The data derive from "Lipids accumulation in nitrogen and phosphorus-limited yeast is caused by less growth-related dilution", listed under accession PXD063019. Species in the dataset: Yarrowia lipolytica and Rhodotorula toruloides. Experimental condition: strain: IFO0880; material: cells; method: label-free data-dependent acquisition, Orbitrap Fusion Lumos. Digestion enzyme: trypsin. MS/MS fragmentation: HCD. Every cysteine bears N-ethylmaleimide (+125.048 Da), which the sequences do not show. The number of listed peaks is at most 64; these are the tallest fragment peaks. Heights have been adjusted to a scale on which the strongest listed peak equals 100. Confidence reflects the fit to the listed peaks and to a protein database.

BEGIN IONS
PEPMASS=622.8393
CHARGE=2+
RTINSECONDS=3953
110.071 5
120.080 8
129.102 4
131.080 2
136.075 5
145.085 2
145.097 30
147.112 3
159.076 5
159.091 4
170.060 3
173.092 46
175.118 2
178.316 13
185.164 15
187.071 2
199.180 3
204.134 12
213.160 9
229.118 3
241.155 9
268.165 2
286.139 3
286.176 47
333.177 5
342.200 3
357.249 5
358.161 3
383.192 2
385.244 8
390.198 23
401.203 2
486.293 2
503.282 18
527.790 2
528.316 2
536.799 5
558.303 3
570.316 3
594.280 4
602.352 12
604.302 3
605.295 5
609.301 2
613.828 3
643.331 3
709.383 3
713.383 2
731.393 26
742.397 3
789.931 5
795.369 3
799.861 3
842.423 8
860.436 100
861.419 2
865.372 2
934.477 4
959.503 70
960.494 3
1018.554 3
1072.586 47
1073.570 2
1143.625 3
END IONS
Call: TALVEEVLGEGK (99%)
Modified residues: none
Explained intensity: 81%
Bond coverage: 11 of 11
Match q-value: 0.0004
Measured neutral mass: 1243.664 Da
What each peak is:
m/z 129.102: y1-H2O
m/z 145.097: a2
m/z 147.112: y1
m/z 159.076: internal GE-CO
m/z 173.092: b2
m/z 185.164: internal LV-CO
m/z 187.071: internal GE
m/z 204.134: y2
m/z 213.160: internal LV
m/z 229.118: internal VE
m/z 268.165: b3-H2O
m/z 286.176: b3
m/z 333.177: y3
m/z 342.200: internal LVE
m/z 357.249: a4
m/z 358.161: internal VEE
m/z 385.244: b4
m/z 390.198: y4
m/z 503.282: y5
m/z 527.790: y10-H2O²⁺
m/z 536.799: y10²⁺
m/z 602.352: y6
m/z 643.331: b6
m/z 713.383: y7-H2O
m/z 731.393: y7
m/z 742.397: b7
m/z 842.423: y8-H2O
m/z 860.436: y8
m/z 959.503: y9
m/z 1072.586: y10
m/z 1143.625: y11